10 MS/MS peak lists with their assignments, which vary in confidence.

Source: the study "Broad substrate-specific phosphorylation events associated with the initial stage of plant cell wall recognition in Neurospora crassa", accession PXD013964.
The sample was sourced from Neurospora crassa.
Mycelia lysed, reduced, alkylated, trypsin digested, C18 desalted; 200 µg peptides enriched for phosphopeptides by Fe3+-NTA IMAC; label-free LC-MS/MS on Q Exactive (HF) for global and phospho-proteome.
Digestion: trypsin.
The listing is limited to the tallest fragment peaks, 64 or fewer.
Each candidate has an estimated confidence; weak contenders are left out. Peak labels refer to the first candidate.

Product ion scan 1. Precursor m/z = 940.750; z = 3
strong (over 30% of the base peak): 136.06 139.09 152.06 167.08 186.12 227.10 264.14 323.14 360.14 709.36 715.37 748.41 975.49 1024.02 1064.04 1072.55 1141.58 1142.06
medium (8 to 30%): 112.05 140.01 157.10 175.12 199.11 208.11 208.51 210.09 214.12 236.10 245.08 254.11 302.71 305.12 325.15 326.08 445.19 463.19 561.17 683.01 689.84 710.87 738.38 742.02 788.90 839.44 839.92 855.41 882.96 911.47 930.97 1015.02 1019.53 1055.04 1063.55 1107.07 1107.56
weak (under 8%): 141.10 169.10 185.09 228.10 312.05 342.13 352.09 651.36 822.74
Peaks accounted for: y1 +R = 175.12 | y7 = 651.36 | y8 +P = 748.41 | y11 +PSS = 1019.53 | y15^2 = 710.87 | y18^2 +TGV = 839.44 | y19^2 +S = 882.96 | y20^2 +G = 911.47 | y22^2 +AG = 975.49 | y23^2 +P = 1024.02 | y24^2 +P = 1072.55 | b3 +ASS(ph) = 326.08 | y21-H2O^2 = 930.97 | y23-H2O^2 = 1015.02 | y24-H2O^2 = 1063.55 | y24-NH3^2 = 1064.04 | b3-H3PO4 = 228.10 | b4-H3PO4 = 325.15 | internal SS(ph)P = 352.09
Proposed sequence: ASS(ph)PSS(ph)PPAGGSTGVSSARPSSPPPPGGAR
Probability correct: 0.70
Other contenders: AS(ph)SPSS(ph)PPAGGSTGVSSARPSSPPPPGGAR, probability 0.15; ASS(ph)PS(ph)SPPAGGSTGVSSARPSSPPPPGGAR, probability 0.10
Positional isomers that this scan does not fully resolve.

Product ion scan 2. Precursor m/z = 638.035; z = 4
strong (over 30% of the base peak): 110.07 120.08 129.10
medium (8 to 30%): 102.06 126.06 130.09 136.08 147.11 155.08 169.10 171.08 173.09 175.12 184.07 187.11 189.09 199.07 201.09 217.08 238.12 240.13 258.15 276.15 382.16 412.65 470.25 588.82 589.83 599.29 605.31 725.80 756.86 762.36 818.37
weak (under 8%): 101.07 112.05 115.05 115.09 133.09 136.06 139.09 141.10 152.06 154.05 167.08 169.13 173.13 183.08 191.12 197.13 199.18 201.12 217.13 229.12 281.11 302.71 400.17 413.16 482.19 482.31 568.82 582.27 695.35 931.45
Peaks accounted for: y1 +K = 147.11 | y2 +E = 276.15 | y7 = 818.37 | y8 +L = 931.45 | y10^2 +EH = 599.29 | y13^2 +PFA = 756.86 | b2 +SE = 217.08 | y1-H2O = 129.10 | y1-NH3 = 130.09 | y2-H2O = 258.15 | b2-H2O = 199.07 | a2 = 189.09 | internal PFAEH = 582.27 | Q immonium = 101.07 | E immonium = 102.06 | H immonium = 110.07 | F immonium = 120.08
Proposed sequence: SES(ph)PAEDLKPFAEHLAQNNDEK
Probability correct: 0.85
Other contenders: S(ph)ESPAEDLKPFAEHLAQNNDEK, probability 0.05
Positional isomers that this scan does not fully resolve.
Mods: phosphorylation on S3
Formula: C105H162N29O43P
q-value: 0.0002

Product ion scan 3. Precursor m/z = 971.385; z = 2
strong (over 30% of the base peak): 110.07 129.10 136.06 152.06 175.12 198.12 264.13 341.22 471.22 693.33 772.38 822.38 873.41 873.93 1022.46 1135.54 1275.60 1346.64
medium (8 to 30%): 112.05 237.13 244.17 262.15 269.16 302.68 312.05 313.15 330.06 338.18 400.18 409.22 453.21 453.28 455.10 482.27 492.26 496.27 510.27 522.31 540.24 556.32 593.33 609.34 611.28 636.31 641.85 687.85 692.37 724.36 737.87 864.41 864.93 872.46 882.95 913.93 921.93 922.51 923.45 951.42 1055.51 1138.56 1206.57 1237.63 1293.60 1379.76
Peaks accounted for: y1 +R = 175.12 | y2 +S = 262.15 | y5 +PNY = 636.31 | y6 +G = 693.33 | y7 +E = 822.38 | y8 +E = 951.42 | y9 +A = 1022.46 | y10 +I = 1135.54 | y11 +A = 1206.57 | y12-H3PO4 = 1275.60 | y13-H3PO4 = 1346.64 | y14-H3PO4^2 = 737.87 | b4-H3PO4 = 400.18 | b5-H3PO4 = 471.22
Proposed sequence: S(ph)DSKAS(ph)AIAEEGPNYSR
Probability correct: 0.80
Other contenders: SDS(ph)KAS(ph)AIAEEGPNYSR, probability 0.20
Positional isomers that this scan does not fully resolve.

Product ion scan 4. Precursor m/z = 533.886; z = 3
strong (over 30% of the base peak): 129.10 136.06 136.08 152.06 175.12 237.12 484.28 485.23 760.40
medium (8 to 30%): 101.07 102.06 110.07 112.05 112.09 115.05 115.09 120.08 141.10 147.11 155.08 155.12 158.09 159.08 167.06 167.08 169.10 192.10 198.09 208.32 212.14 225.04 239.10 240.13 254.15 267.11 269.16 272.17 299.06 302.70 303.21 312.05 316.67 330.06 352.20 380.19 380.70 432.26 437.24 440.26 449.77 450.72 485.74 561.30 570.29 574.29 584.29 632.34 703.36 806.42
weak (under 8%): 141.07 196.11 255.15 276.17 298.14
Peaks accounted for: y1 +R = 175.12 | y2 +K = 303.21 | y3 +E = 432.26 | y4 +E = 561.30 | y5 +A = 632.34 | y5^2 = 316.67 | y7 +GA = 760.40 | y7^2 = 380.70 | y8^2 +I = 437.24 | y1-NH3 = 158.09 | E immonium = 102.06 | R-NH3 immonium = 112.09 | Y immonium = 136.08
Proposed sequence: T(ph)YT(ph)GGSIGAAEEKR
Probability correct: 0.40
Other contenders: T(ph)Y(ph)TGGSIGAAEEKR, probability 0.20; TYT(ph)GGS(ph)IGAAEEKR, probability 0.10; TY(ph)T(ph)GGSIGAAEEKR, probability 0.10
Positional isomers that this scan does not fully resolve.

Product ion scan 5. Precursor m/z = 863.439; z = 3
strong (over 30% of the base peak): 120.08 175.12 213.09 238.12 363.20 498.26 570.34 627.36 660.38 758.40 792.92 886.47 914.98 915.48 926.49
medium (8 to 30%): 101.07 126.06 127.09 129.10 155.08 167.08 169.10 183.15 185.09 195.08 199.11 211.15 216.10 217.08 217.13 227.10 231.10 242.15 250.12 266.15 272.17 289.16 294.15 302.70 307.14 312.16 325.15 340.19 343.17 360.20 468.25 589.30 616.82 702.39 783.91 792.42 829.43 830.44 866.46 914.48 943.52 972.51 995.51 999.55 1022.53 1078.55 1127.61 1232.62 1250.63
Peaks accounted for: y1 +R = 175.12 | y2 +N = 289.16 | y3 +A = 360.20 | y5 +PI = 570.34 | y6 +G = 627.36 | y7 +M = 758.40 | y8 +A = 829.43 | y9 +P = 926.49 | b2 +LP = 211.15 | b7 = 660.38 | b9 +PE = 886.47 | b10 +I = 999.55 | b11 +Q = 1127.61 | y10-H3PO4 = 995.51 | y10-H3PO4^2 = 498.26 | y13-H3PO4 = 1250.63 | a2 = 183.15 | internal PPA = 266.15 | internal PEI = 340.19 | internal PPPA = 363.20 | internal PEIQ = 468.25 | internal PPPAPE = 589.30 | Q immonium = 101.07
Proposed sequence: LPSPPPAPEIQIGPTS(ph)PAMGPIANR
Probability correct: 0.98
Other contenders: none found
Mods: phosphorylation on S16
Formula: C112H183N30O36PS

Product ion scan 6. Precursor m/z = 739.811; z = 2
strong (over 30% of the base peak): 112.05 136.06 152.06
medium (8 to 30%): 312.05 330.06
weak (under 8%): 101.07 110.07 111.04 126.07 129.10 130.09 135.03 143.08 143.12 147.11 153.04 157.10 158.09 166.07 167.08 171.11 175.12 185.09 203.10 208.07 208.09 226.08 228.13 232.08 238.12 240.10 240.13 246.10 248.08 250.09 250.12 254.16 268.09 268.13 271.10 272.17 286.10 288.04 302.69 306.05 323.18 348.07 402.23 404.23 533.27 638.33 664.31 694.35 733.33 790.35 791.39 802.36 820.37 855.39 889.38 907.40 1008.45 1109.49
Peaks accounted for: y1 +R = 175.12 | y4 +AAS = 404.23 | y5 +E = 533.27 | y6 +M = 664.31 | b2 +VA = 171.11 | b3 +T = 272.17 | y1-NH3 = 158.09 | y7-H3PO4 = 733.33 | y8-H3PO4 = 820.37 | y9-H3PO4 = 907.40 | y10-H3PO4 = 1008.45 | y11-H3PO4 = 1109.49 | a2 = 143.12
Proposed sequence: VATTTSSS(ph)MEAASR
Probability correct: 0.45
Other contenders: VATTTSS(ph)SMEAASR, probability 0.20; VATTTS(ph)SSMEAASR, probability 0.15; VATTT(ph)SSSMEAASR, probability 0.05
Positional isomers that this scan does not fully resolve.

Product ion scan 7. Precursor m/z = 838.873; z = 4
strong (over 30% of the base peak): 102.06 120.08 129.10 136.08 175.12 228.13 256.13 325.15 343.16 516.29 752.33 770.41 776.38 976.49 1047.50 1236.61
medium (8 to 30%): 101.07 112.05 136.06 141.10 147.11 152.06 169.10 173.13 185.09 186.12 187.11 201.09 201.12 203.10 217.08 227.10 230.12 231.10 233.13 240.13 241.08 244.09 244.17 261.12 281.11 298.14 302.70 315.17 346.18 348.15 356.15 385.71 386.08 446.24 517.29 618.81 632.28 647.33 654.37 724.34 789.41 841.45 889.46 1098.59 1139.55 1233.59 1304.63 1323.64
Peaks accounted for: y1 +K = 147.11 | y10 = 1047.50 | y12 +SV = 1233.59 | y13 +A = 1304.63 | b2 +TE = 231.10 | y1-H2O = 129.10 | a2 = 203.10 | E immonium = 102.06
Proposed sequence: TEPHS(ph)GNVSEAGDLASTTDVASVGAADDDKEVK
Probability correct: 0.30
Other contenders: TEPHSGNVS(ph)EAGDLASTTDVASVGAADDDKEVK, probability 0.20; T(ph)EPHSGNVSEAGDLASTTDVASVGAADDDKEVK, probability 0.10
Positional isomers that this scan does not fully resolve.

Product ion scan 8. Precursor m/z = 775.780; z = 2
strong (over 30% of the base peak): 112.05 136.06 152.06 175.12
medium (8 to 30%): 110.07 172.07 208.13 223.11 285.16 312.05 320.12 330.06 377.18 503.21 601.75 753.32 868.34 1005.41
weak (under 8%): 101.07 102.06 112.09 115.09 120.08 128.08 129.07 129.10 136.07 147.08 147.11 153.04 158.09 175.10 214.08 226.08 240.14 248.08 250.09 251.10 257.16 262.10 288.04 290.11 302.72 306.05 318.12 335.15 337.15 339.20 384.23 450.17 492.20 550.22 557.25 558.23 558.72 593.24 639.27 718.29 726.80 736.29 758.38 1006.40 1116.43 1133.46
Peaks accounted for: y1 +R = 175.12 | y3 +SD = 377.18 | y4 +D = 492.20 | y5 +F = 639.27 | y6 +N = 753.32 | y7 +D = 868.34 | y8 +H = 1005.41 | y8^2 = 503.21 | y9 +Q = 1133.46 | b2 +SY = 251.10 | y1-NH3 = 158.09 | y6-NH3 = 736.29 | y9-NH3 = 1116.43 | y9-H2O^2 = 558.23 | y9-NH3^2 = 558.72 | y10-H3PO4^2 = 601.75 | b3-H3PO4 = 320.12 | a2 = 223.11 | precursor-H3PO4^2 = 726.80 | Q immonium = 101.07 | H immonium = 110.07 | R-NH3 immonium = 112.09 | F immonium = 120.08 | Y immonium = 136.07
Proposed sequence: SYS(ph)QHDNFDSDR
Probability correct: 0.98
Other contenders: none found
Mods: phosphorylation on S3
Formula: C60H84N19O28P
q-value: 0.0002

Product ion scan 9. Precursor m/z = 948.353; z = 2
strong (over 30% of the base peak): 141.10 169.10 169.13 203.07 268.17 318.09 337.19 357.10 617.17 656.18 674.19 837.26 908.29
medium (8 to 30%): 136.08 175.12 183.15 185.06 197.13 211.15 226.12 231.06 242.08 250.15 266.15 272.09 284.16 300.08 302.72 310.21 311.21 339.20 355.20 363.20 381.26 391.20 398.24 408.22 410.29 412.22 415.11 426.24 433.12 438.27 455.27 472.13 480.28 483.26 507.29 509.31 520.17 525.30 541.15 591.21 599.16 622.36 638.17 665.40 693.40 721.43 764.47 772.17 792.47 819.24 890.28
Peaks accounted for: b2 +AP = 169.10 | b3 +V = 268.17 | b4 +S = 355.20 | b5 +A = 426.24 | b6 +G = 483.26 | b8 +PL = 693.40 | b9 +V = 792.47 | y2-H3PO4 = 203.07 | y3-H3PO4 = 318.09 | y4-H3PO4 = 433.12 | y7-H3PO4 = 772.17 | b3-H2O = 250.15 | b4-H2O = 337.19 | b5-H2O = 408.22 | a2 = 141.10 | a5 = 398.24 | a6 = 455.27 | a8 = 665.40 | a9 = 764.47 | internal AGP = 226.12 | internal PVS-H2O = 266.15 | internal PVS = 284.16 | internal PLV = 310.21 | internal AGPL = 339.20 | internal VAYG = 391.20 | internal PVSAG = 412.22 | Y immonium = 136.08
Proposed sequence: APVSAGPLVAYGS(ph)DDDS(ph)D
Probability correct: 0.95
Other contenders: none found
Mods: phosphorylation on S13 and phosphorylation on S17
Formula: C73H112N18O37P2

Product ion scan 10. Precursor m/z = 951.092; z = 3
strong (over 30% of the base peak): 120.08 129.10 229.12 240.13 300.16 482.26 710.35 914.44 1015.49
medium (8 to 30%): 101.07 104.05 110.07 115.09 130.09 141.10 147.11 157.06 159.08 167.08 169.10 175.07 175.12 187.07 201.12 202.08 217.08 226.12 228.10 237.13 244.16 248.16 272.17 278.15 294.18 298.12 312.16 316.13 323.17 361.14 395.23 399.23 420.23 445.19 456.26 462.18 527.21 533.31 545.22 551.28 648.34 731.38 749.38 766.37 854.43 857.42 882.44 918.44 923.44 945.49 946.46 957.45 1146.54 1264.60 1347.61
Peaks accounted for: y1 +K = 147.11 | y2 +T = 248.16 | y3 +F = 395.23 | y4 +S = 482.26 | y6 +PM = 710.35 | y7 +F = 857.42 | y8 +G = 914.44 | y9 +T = 1015.49 | y10 +M = 1146.54 | y12 +SN = 1347.61 | b2 +SS = 175.07 | b4 +AD = 361.14 | b5 +T = 462.18 | y1-H2O = 129.10 | y1-NH3 = 130.09 | b2-H2O = 157.06 | b3-H2O = 228.10 | b6-H3PO4 = 545.22 | precursor-H3PO4^3 = 918.44 | internal PMS-H2O = 298.12 | internal PMS = 316.13 | internal PPQ = 323.17 | internal PPPQ = 420.23 | internal PPPQL = 533.31 | internal PPQLD = 551.28 | internal PPPQLD = 648.34 | Q immonium = 101.07 | M immonium = 104.05 | F immonium = 120.08
Proposed sequence: SSADTT(ph)PPPQLDTLSNMTGFPMSFTK
Probability correct: 0.65
Other contenders: SSADTTPPPQLDT(ph)LSNMTGFPMSFTK, probability 0.25; SSADTTPPPQLDTLS(ph)NMTGFPMSFTK, probability 0.05
Positional isomers that this scan does not fully resolve.